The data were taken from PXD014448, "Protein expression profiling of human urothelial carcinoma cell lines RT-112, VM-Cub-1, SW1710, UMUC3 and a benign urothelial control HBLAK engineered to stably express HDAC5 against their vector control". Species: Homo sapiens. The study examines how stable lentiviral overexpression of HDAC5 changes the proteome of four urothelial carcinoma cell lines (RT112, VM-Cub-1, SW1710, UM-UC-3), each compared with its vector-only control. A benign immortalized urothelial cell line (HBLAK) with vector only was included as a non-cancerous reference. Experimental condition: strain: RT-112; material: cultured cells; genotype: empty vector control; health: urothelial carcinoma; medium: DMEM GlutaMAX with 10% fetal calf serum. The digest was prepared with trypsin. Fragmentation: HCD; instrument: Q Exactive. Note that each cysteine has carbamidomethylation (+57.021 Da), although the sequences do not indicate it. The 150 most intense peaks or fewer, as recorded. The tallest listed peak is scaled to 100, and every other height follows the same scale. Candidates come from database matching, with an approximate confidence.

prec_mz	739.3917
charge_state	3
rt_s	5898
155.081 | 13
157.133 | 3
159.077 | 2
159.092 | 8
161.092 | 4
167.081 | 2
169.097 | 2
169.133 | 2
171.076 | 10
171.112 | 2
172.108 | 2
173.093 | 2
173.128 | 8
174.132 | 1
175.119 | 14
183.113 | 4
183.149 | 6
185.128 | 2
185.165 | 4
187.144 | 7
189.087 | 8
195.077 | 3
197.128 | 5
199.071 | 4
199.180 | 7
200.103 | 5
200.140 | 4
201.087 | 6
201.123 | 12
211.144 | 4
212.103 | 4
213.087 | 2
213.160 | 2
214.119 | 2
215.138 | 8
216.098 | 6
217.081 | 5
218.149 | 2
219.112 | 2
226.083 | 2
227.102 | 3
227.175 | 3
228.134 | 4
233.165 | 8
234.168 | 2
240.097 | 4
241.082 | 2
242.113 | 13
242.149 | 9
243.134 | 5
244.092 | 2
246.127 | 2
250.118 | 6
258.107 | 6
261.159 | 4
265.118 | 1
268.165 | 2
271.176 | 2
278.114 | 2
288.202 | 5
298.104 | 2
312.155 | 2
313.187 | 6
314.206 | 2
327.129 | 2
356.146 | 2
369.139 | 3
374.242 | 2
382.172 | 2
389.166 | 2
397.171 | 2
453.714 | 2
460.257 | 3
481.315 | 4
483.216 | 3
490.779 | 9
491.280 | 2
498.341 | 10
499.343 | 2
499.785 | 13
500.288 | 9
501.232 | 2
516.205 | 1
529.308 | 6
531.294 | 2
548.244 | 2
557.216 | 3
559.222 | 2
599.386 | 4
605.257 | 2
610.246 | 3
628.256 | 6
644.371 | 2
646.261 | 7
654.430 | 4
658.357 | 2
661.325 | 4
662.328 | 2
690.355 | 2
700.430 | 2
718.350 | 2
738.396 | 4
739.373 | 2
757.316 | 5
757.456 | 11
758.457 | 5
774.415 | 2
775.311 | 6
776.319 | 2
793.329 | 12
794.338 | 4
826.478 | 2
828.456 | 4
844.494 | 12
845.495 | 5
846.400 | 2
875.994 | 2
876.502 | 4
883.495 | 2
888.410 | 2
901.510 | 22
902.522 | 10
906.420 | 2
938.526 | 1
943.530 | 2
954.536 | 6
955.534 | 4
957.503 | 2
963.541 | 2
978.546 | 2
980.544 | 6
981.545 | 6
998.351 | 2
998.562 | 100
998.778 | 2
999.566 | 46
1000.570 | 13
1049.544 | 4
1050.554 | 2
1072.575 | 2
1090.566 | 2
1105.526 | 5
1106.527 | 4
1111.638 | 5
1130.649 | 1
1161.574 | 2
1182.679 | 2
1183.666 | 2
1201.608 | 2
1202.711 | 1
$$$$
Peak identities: 155.081 (int PG), 157.133 (int AL-CO), 159.077 (int GT), 161.092 (a(2)+), 171.076 (b(2)-H2O+), 172.108 (int QA-CO), 173.093 (int TA), 175.119 (y(1)+), 183.149 (int LP-CO), 185.128 (int AL), 189.087 (b(2)+), 199.180 (int LL-CO), 200.103 (int QA), 201.087 (int AE), 211.144 (int LP), 219.112 (int AF), 227.175 (int LL), 233.165 (int FI-CO), 234.168 (int FI-CO M+1), 240.097 (int AEG-H2O), 242.113 (b(3)-H2O+), 242.149 (int IQ), 258.107 (int AEG), 261.159 (int FI), 268.165 (int LPG), 271.176 (y(2)-NH3+), 288.202 (y(2)+), 313.187 (int IQA), 389.166 (b(4)+), 460.257 (int AFIQ), 481.315 (y(4)-NH3+), 490.779 (y(10)-H2O++), 491.280 (y(10)-H2O++ M+1), 498.341 (y(4)+), 499.343 (y(4)+ M+1), 499.785 (y(10)++), 500.288 (y(10)++ M+1), 501.232 (int PGSGTT), 557.216 (b(6)-H2O+), 599.386 (y(5)+), 628.256 (b(7)-H2O+), 646.261 (b(7)+), 700.430 (y(6)+), 757.456 (y(7)+), 758.457 (y(7)+ M+1), 793.329 (b(8)+), 794.338 (b(8)+ M+1), 826.478 (y(8)-H2O+), 844.494 (y(8)+), 845.495 (y(8)+ M+1), 883.495 (y(9)-H2O+), 888.410 (b(9)-H2O+), 901.510 (y(9)+), 906.420 (b(9)+), 980.544 (y(10)-H2O+), 981.545 (y(10)-H2O+ M+1), 998.562 (y(10)+), 999.566 (y(10)+ M+1), 1000.570 (y(10)+ M+2), 1111.638 (y(11)+), 1182.679 (y(12)+)
Top hit: STAEGEAFIQALPGSGTTPLLR
Est. probability: 99%
Close rivals: -
Mods: none; Chemical formula: C97H158N26O33; Share of listed intensity explained: 64%; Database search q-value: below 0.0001; Taxon: Homo sapiens; Order not fixed by the main ion series: S1-T2, A3-E4, G5-A7, P19-L20